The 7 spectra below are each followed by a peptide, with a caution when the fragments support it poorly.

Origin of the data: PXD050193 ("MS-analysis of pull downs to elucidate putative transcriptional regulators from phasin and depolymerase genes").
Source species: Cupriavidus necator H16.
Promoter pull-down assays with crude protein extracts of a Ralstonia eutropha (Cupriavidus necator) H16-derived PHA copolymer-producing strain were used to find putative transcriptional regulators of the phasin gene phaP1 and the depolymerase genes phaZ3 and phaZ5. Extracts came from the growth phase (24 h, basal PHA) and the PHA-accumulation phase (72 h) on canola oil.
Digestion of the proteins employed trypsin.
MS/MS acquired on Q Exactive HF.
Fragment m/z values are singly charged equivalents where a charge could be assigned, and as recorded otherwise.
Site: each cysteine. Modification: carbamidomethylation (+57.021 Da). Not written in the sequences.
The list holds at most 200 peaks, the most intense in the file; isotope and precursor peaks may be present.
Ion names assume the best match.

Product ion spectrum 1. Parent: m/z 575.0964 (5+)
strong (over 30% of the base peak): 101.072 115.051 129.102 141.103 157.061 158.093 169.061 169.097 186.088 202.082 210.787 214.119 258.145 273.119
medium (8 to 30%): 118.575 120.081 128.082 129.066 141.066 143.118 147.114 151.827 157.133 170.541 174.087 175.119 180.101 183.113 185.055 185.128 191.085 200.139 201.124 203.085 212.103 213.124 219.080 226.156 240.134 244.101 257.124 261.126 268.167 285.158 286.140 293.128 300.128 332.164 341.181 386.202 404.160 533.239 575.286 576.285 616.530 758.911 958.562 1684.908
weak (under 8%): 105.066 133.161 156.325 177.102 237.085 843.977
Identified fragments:
- 175.119: y1 +R
- 958.562: y8
- 758.911: y13++
- 1684.908: y15 +PA
- 202.082: b2 +SN
- 273.119: b3 +A
- 386.202: b4 +I
- 533.239: b5 +M(ox)
- 158.093: y1-NH3
- 185.055: b2-NH3
- 174.087: a2
- 257.124: int(AGQ)
- 268.167: int(PAV)
- 300.128: int(NAN)
- 332.164: int(AIM(ox))
- 404.160: int(M(ox)AGQ)
- 101.072: imm. Q
- 120.081: imm. F
- 203.085: b2 M+1
Best match: SNAIM(ox)AGQVNANPAVTDKDGKPRPFTR (fairly confident)
Precursor error: -0.0 ppm
Taxon: Cupriavidus necator

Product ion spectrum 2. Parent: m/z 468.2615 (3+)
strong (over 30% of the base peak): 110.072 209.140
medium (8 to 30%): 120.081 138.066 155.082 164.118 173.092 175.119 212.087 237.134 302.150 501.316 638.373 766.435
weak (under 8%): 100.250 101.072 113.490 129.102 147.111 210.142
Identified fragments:
- 175.119: y1 +R
- 501.316: y5
- 638.373: y6 +H
- 766.435: y7 +Q
- 237.134: b2 +HV
- 209.140: a2
- 155.082: int(PG)
- 302.150: int(PGF)
- 101.072: imm. Q
- 110.072: imm. H
- 120.081: imm. F
- 210.142: a2 M+1
Best match: HVPGFVQHAAALR (fairly confident)
Precursor error: -0.2 ppm
Taxon: Cupriavidus necator

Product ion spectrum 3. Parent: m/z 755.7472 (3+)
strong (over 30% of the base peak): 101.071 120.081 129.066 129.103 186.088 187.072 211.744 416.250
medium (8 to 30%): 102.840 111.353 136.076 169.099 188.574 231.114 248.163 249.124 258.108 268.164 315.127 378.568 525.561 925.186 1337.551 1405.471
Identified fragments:
- 248.163: y2 +TK
- 416.250: y4 +PA
- 129.066: b2 +GA
- 186.088: b3 +G
- 315.127: b4 +E
- 129.103: y1-H2O
- 101.071: a2
- 169.099: int(PA)
- 187.072: int(GE)
- 231.114: int(FT-H2O)
- 249.124: int(FT)
- 258.108: int(AGE)
- 268.164: int(PGL)
- 120.081: imm. F
Best match: GAGEFTFPGLFKVSAIQVPATK (tentative)

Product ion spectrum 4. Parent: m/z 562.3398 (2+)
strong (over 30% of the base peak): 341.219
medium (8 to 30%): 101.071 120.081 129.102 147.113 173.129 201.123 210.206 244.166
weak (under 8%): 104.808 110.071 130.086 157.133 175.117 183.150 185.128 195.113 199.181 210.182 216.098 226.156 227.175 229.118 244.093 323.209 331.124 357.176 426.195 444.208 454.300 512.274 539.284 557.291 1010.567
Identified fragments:
- 147.113: y1 +K
- 244.166: y2 +P
- 341.219: y3 +P
- 454.300: y4 +I
- 201.123: b2 +IS
- 444.208: b4 +QD
- 557.291: b5 +I
- 129.102: y1-H2O
- 130.086: y1-NH3
- 226.156: y2-H2O
- 323.209: y3-H2O
- 426.195: b4-H2O
- 539.284: b5-H2O
- 173.129: a2
- 195.113: int(PP)
- 199.181: int(IL-CO)
- 216.098: int(SQ)
- 227.175: int(IL)
- 229.118: int(DI)
- 244.093: int(QD)
- 331.124: int(SQD)
- 357.176: int(QDI)
- 101.071: imm. Q
Best match: ISQDILIPPK (confident)
Precursor error: +0.2 ppm

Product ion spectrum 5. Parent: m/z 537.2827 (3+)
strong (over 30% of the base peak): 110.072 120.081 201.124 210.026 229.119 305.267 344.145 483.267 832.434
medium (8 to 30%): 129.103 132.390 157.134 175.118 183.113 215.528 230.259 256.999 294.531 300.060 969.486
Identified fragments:
- 175.118: y1 +R
- 483.267: y4 +PNP
- 832.434: y7 +SYV
- 969.486: y8 +H
- 229.119: b2 +ID
- 201.124: a2
- 344.145: int(DLD)
- 110.072: imm. H
Best match: IDLDLAHSYVPNPR (fairly confident)
Precursor error: +0.2 ppm
Taxon: Cupriavidus necator

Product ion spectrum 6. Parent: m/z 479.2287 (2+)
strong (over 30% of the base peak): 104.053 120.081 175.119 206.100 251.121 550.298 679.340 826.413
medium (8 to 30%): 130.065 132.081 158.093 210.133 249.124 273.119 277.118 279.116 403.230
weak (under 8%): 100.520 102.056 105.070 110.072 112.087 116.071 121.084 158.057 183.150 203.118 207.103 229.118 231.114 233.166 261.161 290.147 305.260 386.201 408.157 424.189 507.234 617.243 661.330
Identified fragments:
- 175.119: y1 +R
- 290.147: y2 +D
- 403.230: y3 +L
- 550.298: y4 +F
- 679.340: y5 +E
- 826.413: y6 +F
- 279.116: b2 +MF
- 408.157: b3 +E
- 158.093: y1-NH3
- 273.119: y2-NH3
- 386.201: y3-NH3
- 661.330: y5-H2O
- 251.121: a2
- 229.118: int(LD)
- 233.166: int(FL-CO)
- 249.124: int(FE-CO)
- 261.161: int(FL)
- 277.118: int(FE)
- 424.189: int(FEF)
- 102.056: imm. E
- 104.053: imm. M
- 112.087: imm. R-NH3
- 120.081: imm. F
- 121.084: imm. F M+1
Best match: MFEFLDR (confident)
Precursor error: +0.3 ppm
Taxon: Cupriavidus necator

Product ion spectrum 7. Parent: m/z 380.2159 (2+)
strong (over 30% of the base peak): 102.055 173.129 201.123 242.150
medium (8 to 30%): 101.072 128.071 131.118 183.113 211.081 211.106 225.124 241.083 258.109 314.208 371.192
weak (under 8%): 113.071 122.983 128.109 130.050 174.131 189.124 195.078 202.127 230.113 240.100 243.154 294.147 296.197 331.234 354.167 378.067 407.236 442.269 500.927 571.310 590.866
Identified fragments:
- 189.124: y2 +VA
- 201.123: b2 +SL
- 314.208: b3 +L
- 442.269: b4 +Q
- 571.310: b5 +E
- 183.113: b2-H2O
- 296.197: b3-H2O
- 173.129: a2
- 230.113: int(QE-CO)
- 240.100: int(QE-H2O)
- 242.150: int(LQ)
- 258.109: int(QE)
- 371.192: int(LQE)
- 101.072: imm. Q
- 102.055: imm. E
- 174.131: a2 M+1
- 202.127: b2 M+1
- 243.154: int(LQ) M+1
Best match: SLLQEVA (fairly confident)
Precursor error: -0.2 ppm
Taxon: Cupriavidus necator